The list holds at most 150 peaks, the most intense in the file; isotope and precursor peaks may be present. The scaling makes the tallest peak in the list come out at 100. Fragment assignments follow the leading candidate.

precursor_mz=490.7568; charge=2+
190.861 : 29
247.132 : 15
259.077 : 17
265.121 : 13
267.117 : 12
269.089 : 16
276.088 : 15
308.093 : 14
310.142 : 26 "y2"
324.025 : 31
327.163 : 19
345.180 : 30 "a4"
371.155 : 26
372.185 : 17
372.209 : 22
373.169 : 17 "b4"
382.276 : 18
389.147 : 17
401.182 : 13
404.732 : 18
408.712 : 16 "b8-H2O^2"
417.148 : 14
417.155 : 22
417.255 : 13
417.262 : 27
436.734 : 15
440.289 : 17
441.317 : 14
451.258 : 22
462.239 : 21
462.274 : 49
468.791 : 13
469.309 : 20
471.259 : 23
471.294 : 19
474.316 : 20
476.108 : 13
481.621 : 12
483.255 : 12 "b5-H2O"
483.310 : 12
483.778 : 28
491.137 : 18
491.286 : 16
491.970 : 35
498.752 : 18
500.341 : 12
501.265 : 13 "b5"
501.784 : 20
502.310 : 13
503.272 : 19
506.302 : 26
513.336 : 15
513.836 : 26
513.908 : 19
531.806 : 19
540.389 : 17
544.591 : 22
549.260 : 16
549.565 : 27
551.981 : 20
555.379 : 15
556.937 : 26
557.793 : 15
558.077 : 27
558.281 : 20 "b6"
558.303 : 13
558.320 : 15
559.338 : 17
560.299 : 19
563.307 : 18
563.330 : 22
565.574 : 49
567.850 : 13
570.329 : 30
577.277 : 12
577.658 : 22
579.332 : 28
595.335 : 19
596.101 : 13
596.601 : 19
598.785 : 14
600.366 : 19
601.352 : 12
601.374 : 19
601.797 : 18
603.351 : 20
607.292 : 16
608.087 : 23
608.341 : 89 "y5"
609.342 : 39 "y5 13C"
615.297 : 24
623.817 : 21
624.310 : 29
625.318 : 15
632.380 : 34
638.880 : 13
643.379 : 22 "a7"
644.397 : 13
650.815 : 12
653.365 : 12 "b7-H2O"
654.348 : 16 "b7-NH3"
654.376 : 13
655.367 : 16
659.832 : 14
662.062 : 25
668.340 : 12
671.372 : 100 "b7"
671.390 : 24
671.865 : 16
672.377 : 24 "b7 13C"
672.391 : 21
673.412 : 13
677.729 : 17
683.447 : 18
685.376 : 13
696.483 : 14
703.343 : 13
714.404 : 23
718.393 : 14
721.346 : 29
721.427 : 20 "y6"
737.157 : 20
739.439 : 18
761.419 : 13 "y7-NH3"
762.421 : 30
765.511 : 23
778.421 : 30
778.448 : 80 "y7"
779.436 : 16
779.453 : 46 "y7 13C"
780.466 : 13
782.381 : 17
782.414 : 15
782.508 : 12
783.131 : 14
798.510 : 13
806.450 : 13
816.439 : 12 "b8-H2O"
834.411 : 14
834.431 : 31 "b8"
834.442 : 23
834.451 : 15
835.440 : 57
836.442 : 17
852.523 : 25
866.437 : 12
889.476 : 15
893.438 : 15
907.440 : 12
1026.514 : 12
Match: SDGIKGLYQ (more likely than not) / SDGLKGLYQ (less likely)
I/L variants: identical fragment masses.
Precursor neutral mass: 979.499 Da

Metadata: In terms of species, the sample is from Mus musculus. Keep in mind that nobody digested this sample with a protease before measuring it. Which instrument? timsTOF HT.